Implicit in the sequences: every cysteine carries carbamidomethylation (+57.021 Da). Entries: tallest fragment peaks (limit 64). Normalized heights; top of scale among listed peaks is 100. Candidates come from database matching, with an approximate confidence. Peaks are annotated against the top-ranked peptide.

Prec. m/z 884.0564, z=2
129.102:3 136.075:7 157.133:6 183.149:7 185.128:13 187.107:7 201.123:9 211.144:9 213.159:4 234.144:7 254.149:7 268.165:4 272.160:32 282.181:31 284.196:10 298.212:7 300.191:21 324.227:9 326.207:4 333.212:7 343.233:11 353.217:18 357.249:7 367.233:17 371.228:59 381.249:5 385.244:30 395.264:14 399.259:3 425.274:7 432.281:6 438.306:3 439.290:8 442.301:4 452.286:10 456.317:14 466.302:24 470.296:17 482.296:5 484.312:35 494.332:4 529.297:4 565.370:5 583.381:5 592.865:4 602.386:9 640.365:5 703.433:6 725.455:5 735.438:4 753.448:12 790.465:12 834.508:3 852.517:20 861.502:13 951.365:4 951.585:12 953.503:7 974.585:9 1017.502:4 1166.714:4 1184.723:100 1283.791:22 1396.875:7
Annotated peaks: {"234.144": "y2 +SK", "333.212": "y3 +V", "432.281": "y4 +V", "602.386": "y6 +GL", "703.433": "y7 +T", "790.465": "y8 +S", "861.502": "y9 +A", "974.585": "y10 +L", "1184.723": "y12 +PL", "592.865": "y12 2+", "1283.791": "y13 +V", "1396.875": "y14 +I", "187.107": "b2 +VS", "300.191": "b3 +L", "371.228": "b4 +A", "484.312": "b5 +I", "583.381": "b6 +V", "129.102": "y1-H2O", "1166.714": "y12-H2O", "725.455": "y15-H2O 2+", "282.181": "b3-H2O", "353.217": "b4-H2O", "466.302": "b5-H2O", "565.370": "b6-H2O", "343.233": "a4", "456.317": "a5", "157.133": "int(LA-CO)", "183.149": "int(PL-CO)", "185.128": "int(LA)", "201.123": "int(SL)", "211.144": "int(PL)", "213.159": "int(IV)", "254.149": "int(SLA-H2O)", "272.160": "int(SLA)", "284.196": "int(AIV)", "298.212": "int(LAI)", "324.227": "int(PLL)", "381.249": "int(AIVP)", "385.244": "int(SLAI)", "395.264": "int(PLLA)", "399.259": "int(LVVS)", "482.296": "int(PLLAS)"}
Assignment: VSLAIVPLLASTGLVVSK
Chance of being right: 99%
Formula: C82H147N19O23; Calculated mass: 1766.0917 Da; Error: +3.7 ppm; Matched intensity: 79%; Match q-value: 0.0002; Order taken from the database: V1-S2, P7-L8, G13-L14, S17-K18

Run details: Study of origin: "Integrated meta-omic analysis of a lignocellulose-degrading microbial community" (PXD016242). Sample conditions: organism: SEM1b microbial consortium (Ruminiclostridium thermocellum, Coprothermobacter proteolyticus, Methanothermobacter thermautotrophicus and others); material: cells from culture; medium: spruce cellulose medium; time: 18 h. Peptides were produced with trypsin as the protease. Instrument: Q Exactive (fragmentation by HCD).